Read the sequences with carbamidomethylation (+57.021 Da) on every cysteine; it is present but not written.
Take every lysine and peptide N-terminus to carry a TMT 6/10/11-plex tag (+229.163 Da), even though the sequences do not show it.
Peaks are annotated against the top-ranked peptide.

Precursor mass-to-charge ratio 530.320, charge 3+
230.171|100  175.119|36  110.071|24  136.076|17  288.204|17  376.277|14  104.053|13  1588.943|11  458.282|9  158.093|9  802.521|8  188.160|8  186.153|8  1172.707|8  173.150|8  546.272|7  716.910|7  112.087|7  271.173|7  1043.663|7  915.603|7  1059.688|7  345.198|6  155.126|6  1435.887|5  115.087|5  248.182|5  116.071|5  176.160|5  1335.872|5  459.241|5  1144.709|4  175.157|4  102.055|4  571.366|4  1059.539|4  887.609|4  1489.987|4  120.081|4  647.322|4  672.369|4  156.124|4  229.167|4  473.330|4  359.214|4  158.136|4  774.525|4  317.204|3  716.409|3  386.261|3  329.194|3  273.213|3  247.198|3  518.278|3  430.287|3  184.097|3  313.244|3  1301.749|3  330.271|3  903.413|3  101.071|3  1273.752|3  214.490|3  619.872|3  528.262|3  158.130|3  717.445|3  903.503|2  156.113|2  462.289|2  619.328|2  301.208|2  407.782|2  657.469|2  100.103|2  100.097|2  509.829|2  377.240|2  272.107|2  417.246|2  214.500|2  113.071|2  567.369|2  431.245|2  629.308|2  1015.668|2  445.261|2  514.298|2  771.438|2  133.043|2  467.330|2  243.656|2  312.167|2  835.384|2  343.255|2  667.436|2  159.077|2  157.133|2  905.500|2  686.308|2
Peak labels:
ion	m/z
y1	175.119
y2	288.204
y3	417.246
b1	317.204
b2	445.261
b3	802.521
b4	915.603
b5	1043.663
b6	1172.707
b7	1301.749
y1-NH3	158.093
a3	774.525
a4	887.609
a5	1015.668
a6	1144.709
a7	1273.752
prec	1588.943
immonium Q	101.071
immonium E	102.055
immonium R-NH3	112.087
whole tag	230.171
Rank 1: SQKIQEELR
Estimated probability: 0.99
Chemical formula: C63[13C]8H123N17[15N]2O21; Calculated mass: 1587.9350 Da; Backbone bonds with an ion: 8 of 8; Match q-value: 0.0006; Source protein: E3 ubiquitin-protein ligase RNF113A (RNF113A, O15541); Position in protein: 137-145; Observed mass: 1587.938 Da

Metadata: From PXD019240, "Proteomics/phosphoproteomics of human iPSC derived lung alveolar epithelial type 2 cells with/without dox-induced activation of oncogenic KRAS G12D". The biological material was derived from Homo sapiens. Conditions of this sample: strain: iPSC line with NKX2-1 GFP and SFTPC tdTomato reporters; material: iPSC-derived alveolar epithelial type 2 cells; genotype: doxycycline-inducible KRAS G12D in AAVS1; extract: whole proteome; tmt mix: doxycycline vs vehicle. The proteins underwent trypsin digestion. The spectra were recorded on Q Exactive HF-X. Fragments with a clear isotope pattern were recalculated as singly charged ions.